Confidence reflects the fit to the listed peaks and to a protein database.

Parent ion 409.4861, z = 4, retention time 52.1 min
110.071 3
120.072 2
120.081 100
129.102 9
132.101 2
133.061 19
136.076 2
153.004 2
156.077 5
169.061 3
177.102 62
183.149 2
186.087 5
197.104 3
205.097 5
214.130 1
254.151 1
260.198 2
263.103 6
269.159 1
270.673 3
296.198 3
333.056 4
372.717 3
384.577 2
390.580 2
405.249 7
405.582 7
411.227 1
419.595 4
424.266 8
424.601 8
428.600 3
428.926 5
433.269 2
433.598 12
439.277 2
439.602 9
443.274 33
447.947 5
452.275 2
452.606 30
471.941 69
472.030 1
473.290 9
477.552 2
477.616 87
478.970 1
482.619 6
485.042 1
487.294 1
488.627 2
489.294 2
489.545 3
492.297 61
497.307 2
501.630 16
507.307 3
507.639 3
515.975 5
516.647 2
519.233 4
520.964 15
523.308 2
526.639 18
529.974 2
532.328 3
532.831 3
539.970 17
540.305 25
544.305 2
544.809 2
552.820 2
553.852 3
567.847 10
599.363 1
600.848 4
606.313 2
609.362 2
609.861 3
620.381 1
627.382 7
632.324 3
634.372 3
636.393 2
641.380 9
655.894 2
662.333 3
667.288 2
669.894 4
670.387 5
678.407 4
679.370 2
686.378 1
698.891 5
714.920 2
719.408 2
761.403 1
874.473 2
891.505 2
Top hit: GFGRIGRLVTRAAFN
Reliability: 0.99
Calculated monoisotopic mass: 1633.9165 Da; Precursor error: -0.7 ppm; Protein: Glyceraldehyde-3-phosphate dehydrogenase (GAPDH, P04406); Position in protein: 10-24; Species: Homo sapiens; Precursor neutral mass: 1633.915 Da
Peak annotations: F immonium at 120.081 | y13^3 at 477.616 | a2 at 177.102 | b13^3 at 452.606 | y1 at 133.061 | y14^3 at 526.639 | b14^3 at 501.630 | b11^3 M+1 at 405.582 | b11^3 at 405.249 | y2-17 at 263.103 | b12^3 at 428.926 | b2 at 205.097 | b13^2 at 678.407 | b13-17^2 at 669.894 | y11-17^2 at 600.848 | b12-17^2 at 634.372 | b7^2 at 372.717 | y10^2 at 552.820 | y10-17^2 M+1 at 544.809 | y10-17^2 at 544.305 | y11^2 at 609.362 | y8-17 at 874.473 | y8 at 891.505 | int GR at 214.130

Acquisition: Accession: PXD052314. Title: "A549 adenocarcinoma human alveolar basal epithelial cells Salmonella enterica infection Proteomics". The study covers Escherichia coli and Homo sapiens. Conditions of this sample: strain: A549; material: cells. Sample preparation did not include digestion with a protease. Measured on Orbitrap Exploris 480 (HCD).